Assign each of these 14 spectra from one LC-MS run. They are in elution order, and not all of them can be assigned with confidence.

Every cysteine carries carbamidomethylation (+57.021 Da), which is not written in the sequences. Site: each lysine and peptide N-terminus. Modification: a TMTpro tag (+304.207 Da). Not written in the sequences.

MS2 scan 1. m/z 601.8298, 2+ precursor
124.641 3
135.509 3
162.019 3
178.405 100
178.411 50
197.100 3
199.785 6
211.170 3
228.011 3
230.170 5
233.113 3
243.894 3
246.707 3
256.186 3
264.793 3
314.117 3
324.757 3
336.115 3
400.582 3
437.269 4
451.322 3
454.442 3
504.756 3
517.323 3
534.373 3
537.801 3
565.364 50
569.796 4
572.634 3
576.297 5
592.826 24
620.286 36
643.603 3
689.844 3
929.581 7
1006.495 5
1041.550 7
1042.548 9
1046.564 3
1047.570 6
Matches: no peptide assigned

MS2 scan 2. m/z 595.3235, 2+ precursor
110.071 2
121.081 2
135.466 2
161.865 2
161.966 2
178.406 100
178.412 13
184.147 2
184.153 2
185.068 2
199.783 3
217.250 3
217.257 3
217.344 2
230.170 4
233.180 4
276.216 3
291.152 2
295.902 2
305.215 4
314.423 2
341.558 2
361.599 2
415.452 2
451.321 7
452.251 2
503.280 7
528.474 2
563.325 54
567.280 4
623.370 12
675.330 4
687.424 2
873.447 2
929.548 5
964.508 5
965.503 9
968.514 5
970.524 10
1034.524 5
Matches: no peptide assigned

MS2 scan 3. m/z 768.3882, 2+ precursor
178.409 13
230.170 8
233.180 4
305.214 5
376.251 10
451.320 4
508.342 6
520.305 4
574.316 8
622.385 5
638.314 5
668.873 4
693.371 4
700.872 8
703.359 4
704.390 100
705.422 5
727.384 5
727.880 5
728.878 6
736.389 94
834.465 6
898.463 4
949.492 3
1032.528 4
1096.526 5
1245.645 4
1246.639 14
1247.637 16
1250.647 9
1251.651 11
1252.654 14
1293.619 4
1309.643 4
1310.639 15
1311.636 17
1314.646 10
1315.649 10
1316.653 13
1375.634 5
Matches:
- AM[Oxidation]DEM[Oxidation]NGK: 0.90
Theoretical neutral mass: 1534.7617 Da; Intensity explained: 35%; Bond coverage: 5 of 7; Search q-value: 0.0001; Residues whose order the peaks leave open: M2-D3, E4-M5
Peak identities:
305.214 whole tag
376.251 b1
451.320 y1
508.342 y2
574.316 b3-CH4SO
622.385 y3
638.314 b3
703.359 b4-CH4SO
705.422 y4-CH4SO
736.389 precursor-CH4SO²⁺
834.465 y5-CH4SO
898.463 y5
949.492 y6-CH4SO
1096.526 y7-CH4SO

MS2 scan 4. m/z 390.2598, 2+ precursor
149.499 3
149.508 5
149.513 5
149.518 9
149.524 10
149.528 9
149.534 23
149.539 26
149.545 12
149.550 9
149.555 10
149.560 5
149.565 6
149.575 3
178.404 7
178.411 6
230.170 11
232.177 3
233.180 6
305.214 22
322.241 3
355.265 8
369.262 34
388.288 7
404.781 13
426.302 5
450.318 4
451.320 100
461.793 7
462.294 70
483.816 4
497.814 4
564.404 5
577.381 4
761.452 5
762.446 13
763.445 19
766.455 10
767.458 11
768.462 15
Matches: unidentified

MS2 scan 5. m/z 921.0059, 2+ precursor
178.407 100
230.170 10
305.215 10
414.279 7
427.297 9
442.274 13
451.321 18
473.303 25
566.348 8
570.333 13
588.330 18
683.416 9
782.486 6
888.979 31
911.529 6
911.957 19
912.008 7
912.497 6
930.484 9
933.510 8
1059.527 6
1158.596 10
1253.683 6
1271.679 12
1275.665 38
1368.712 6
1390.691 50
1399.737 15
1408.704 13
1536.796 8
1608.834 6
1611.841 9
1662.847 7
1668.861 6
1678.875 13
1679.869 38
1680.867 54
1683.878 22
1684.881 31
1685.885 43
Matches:
- HQIRQM[Oxidation]EM[Oxidation]K: 0.50
- none of these: 0.50
Peak identities:
305.215 whole tag
414.279 a1
442.274 b1
451.321 y1
570.333 b2
683.416 b3
912.008 precursor-H2O²⁺
912.497 precursor-NH3²⁺
1158.596 y6
1271.679 y7
1390.691 b8
1399.737 y8

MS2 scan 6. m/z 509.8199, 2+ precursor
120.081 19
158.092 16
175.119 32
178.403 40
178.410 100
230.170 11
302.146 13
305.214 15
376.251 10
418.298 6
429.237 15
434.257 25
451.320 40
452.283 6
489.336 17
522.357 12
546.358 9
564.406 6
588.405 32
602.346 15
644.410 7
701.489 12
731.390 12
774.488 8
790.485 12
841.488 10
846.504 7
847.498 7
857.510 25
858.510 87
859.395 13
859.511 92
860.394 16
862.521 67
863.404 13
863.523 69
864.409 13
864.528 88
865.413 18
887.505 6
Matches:
- ALGNIAR: 0.35
- LGALGGAR: 0.10
- none of these: 0.55
Peak identities for the leading candidate:
158.092 y1-NH3
175.119 y1
305.214 whole tag
376.251 b1
489.336 b2
546.358 b3

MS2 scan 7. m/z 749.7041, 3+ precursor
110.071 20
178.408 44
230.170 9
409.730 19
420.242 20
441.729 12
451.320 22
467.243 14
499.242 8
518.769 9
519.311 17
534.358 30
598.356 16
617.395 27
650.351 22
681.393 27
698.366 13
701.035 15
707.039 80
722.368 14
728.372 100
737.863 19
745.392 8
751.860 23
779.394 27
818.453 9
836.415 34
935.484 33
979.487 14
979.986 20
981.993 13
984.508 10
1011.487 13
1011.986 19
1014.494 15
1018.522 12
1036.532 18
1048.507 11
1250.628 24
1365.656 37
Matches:
- DVMEGVTVDDHM[Oxidation]M[Oxidation]K: 0.99
Theoretical neutral mass: 2246.0878 Da; Intensity explained: 63%; Bond coverage: 12 of 13; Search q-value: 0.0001; Residues whose order the peaks leave open: V8-D9
Peak identities:
110.071 immonium H
409.730 y4-CH4SO²⁺
420.242 b1
441.729 y4²⁺
451.320 y1
467.243 y5-CH4SO²⁺
499.242 y5²⁺
519.311 b2
534.358 y2-CH4SO
598.356 y2
650.351 b3
681.393 y3-CH4SO
728.372 y3-NH3
745.392 y3
751.860 b11²⁺
779.394 b4
818.453 y4-CH4SO
836.415 b5
935.484 b6
1018.522 b7-H2O
1036.532 b7
1048.507 y6-CH4SO
1250.628 b9
1365.656 b10

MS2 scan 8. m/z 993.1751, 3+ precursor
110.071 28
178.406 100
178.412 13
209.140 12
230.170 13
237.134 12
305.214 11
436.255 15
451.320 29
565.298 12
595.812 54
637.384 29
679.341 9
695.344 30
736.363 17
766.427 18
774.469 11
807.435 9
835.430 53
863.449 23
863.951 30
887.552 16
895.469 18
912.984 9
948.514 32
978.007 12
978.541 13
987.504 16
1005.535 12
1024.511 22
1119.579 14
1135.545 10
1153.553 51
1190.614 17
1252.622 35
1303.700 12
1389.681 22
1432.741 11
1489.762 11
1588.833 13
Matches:
- MENGVLGNALEGVHVEEEEGEK: 0.99
Theoretical neutral mass: 2976.4996 Da; Intensity explained: 74%; Bond coverage: 20 of 21; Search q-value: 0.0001; Residues whose order the peaks leave open: G20-E21
Peak identities:
110.071 immonium H
209.140 int. VH-CO
237.134 int. VH
305.214 whole tag
436.255 b1
451.320 y1
565.298 b2
637.384 y3
679.341 b3
695.344 y9²⁺
736.363 b4
766.427 y4
807.435 a5
835.430 b5
863.449 b14²⁺
863.951 b14²⁺ 13C
895.469 y5
912.984 b15²⁺
948.514 b6
987.504 precursor-NH3³⁺
1005.535 b7
1024.511 y6
1119.579 b8
1135.545 y7-H2O
1153.553 y7
1190.614 b9
1252.622 y8
1303.700 b10
1389.681 y9
1432.741 b11
1489.762 b12
1588.833 b13

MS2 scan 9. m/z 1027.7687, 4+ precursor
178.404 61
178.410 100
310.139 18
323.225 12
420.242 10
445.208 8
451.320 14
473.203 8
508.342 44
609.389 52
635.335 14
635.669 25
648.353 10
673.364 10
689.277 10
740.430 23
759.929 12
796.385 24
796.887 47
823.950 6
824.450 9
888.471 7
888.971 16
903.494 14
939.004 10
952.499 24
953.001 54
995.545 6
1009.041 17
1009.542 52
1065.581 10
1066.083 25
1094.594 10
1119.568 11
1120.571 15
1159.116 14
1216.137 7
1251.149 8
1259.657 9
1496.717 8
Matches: no confident match

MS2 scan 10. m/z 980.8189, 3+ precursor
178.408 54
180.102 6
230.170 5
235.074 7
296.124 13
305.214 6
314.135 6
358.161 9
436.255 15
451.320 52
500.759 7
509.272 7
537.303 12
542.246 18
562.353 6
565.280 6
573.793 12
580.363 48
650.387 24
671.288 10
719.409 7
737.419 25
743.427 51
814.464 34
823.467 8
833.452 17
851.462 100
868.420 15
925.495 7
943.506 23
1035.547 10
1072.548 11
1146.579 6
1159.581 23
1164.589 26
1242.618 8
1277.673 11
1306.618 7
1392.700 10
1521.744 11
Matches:
- MTLSNPSELDELM[Oxidation]SEEAYEK: 0.99
Theoretical neutral mass: 2939.4277 Da; Intensity explained: 85%; Bond coverage: 18 of 19; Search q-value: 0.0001; Residues whose order the peaks leave open: P6-S7
Peak identities:
235.074 int. M[Oxidation]S
296.124 int. PSE-H2O
305.214 whole tag
314.135 int. PSE
358.161 int. ELD
436.255 b1
451.320 y1
537.303 b2
542.246 int. PSELD
562.353 y2-H2O
580.363 y2
650.387 b3
671.288 int. PSELDE
719.409 b4-H2O
737.419 b4
743.427 y3
814.464 y4
823.467 a5
833.452 b5-H2O
851.462 b5
925.495 y5-H2O
943.506 y5
1035.547 b7
1072.548 y6
1146.579 b8-H2O
1159.581 y7
1164.589 b8
1242.618 y8-CH4SO
1277.673 b9
1306.618 y8
1392.700 b10
1521.744 b11

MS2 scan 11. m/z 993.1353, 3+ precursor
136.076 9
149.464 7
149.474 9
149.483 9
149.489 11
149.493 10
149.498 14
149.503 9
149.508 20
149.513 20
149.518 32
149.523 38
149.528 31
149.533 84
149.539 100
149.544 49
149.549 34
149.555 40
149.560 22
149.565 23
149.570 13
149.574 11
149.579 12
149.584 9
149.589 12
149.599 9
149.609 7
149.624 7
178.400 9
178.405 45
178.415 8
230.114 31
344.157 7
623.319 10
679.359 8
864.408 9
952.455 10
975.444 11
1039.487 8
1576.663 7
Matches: no peptide assigned

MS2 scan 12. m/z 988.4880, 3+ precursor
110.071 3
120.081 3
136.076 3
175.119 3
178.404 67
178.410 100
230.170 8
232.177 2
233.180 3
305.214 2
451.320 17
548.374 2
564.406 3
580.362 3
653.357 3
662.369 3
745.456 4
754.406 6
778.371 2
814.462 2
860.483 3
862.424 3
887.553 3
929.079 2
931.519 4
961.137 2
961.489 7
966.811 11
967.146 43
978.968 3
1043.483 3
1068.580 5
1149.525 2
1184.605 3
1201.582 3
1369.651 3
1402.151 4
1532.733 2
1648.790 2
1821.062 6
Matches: no reliable match

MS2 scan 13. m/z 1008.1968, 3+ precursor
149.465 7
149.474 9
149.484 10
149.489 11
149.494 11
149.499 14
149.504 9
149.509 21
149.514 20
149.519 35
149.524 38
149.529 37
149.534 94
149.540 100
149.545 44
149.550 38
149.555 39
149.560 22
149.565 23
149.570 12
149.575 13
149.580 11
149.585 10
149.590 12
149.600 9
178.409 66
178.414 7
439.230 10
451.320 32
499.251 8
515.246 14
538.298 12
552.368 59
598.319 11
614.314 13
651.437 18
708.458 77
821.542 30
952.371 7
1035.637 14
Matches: unidentified

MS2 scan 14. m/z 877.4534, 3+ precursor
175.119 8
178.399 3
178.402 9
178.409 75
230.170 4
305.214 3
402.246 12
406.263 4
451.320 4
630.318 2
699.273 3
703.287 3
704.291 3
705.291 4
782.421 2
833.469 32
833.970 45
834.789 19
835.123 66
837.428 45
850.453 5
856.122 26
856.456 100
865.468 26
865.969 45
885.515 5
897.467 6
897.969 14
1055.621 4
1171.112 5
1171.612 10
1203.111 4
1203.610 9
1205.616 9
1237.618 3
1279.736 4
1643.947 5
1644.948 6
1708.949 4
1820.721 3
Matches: unassigned

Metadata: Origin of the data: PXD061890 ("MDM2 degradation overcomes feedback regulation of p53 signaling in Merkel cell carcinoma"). The sample under study is from Homo sapiens. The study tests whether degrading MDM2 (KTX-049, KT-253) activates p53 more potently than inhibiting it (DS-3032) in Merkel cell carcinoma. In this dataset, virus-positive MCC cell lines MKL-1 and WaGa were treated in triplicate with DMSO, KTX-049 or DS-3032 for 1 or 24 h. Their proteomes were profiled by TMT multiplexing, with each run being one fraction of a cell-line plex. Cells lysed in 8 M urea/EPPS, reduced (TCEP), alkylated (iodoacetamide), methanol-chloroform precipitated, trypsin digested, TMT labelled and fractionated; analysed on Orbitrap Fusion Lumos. Protein digestion was performed with trypsin. The measurements used Orbitrap Fusion Lumos as the mass spectrometer and HCD for fragmentation.